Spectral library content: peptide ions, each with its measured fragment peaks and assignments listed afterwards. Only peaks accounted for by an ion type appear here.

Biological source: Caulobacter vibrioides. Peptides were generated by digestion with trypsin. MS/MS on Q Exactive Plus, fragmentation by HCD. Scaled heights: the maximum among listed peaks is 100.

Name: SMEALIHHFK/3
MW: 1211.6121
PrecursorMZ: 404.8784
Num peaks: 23
84.045 5 immonium E-H2O
84.081 48 immonium K-NH3
86.097 100 immonium L/I
102.056 8 immonium E
104.053 15 immonium M
110.072 26 immonium H
120.081 27 immonium F
129.102 48 y1-H2O
130.086 32 y1-NH3
147.113 48 y1
191.085 57 a2
219.080 13 b2
277.154 14 y2-NH3
284.652 3 y4++
294.180 15 y2
314.172 4 int. EAL
397.737 5 y6++
431.240 21 y3
433.254 13 y7++
488.770 14 y8-H2O++
568.296 18 y4
681.376 15 y5
794.466 8 y6
Match confidence: confident, 99%

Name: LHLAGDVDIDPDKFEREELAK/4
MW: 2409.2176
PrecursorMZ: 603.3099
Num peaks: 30
185.129 9 int. LA
201.123 18 y2-NH3
215.102 5 int. DV
218.150 12 y2
223.156 16 a2
229.119 14 int. DI
244.093 4 int. AGD
251.150 67 b2
331.234 5 y3
357.178 4 int. LAGD
364.234 28 b3
435.270 5 b4
454.573 19 y11+++
454.905 24 y11+++ M+1
492.293 4 b5
530.613 5 y13+++
575.315 27 y9++
607.320 38 b6
678.395 5 a7
681.356 100 y11++
706.379 17 b7
738.873 27 y12++
755.381 13 b20+++
795.410 14 y13++
795.911 18 y13++ M+1
821.411 33 b8
852.925 21 y14++
902.452 4 y15++
988.478 11 y17++
1021.531 9 y8
Match confidence: confident, 99%

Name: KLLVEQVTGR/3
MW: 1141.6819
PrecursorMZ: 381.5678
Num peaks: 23
72.082 100 immonium V
74.061 20 immonium T
84.045 60 immonium E-H2O
84.081 49 immonium K-NH3
86.097 33 immonium L/I
101.071 34 immonium Q
102.055 31 immonium E
112.087 4 immonium R-NH3
158.092 13 y1-NH3
167.098 2 y3++
175.119 19 y1
215.114 7 y2-NH3
232.140 20 y2
271.655 3 y5-H2O++
316.162 5 y3-NH3
333.188 54 y3
337.258 4 b3-H2O
342.202 3 int. LVE
355.270 10 b3
432.256 24 y4
454.338 11 b4
543.289 10 y5-NH3
583.379 5 b5
Match confidence: confident, 99%

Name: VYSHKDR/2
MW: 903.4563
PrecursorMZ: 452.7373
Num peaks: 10
72.082 31 immonium V
84.082 8 immonium K-NH3
110.071 7 immonium H
175.119 17 y1
263.139 100 b2
321.673 6 y5++
350.170 6 b3
555.301 7 y4
624.322 20 y5-H2O
642.333 49 y5
Match confidence: probable, 90%

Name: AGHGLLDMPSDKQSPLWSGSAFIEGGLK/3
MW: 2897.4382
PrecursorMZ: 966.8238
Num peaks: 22
211.143 12 int. PL
248.115 14 b3-H2O
266.125 48 b3
323.146 42 b4
374.239 49 y4
408.236 31 a5
428.212 9 int. PSDK
436.230 91 b5
503.283 19 y5
521.317 10 a6
549.314 46 b6
616.360 12 y6
664.341 55 b7
767.384 10 a8
795.380 66 b8
978.525 48 y10
1052.535 29 y20++
1065.552 100 y11
1094.489 15 b11
1251.637 79 y12
1461.781 92 y14
1548.803 19 y15
Match confidence: confident, 99%

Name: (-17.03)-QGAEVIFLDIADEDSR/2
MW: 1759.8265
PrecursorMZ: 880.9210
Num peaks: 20
201.087 23 int. AE
212.103 5 a3
229.118 5 int. EV
240.098 16 b3
262.150 43 y2
300.156 14 int. AEV
369.140 100 b4
440.214 39 a5
450.199 5 b5-H2O
468.209 84 b5
506.219 14 y4
581.293 30 b6
621.243 7 y5
692.289 25 y6
728.363 5 b7
805.365 28 y7
920.395 41 y8
1033.485 36 y9
1180.544 75 y10
1293.628 41 y11
Match confidence: confident, 99%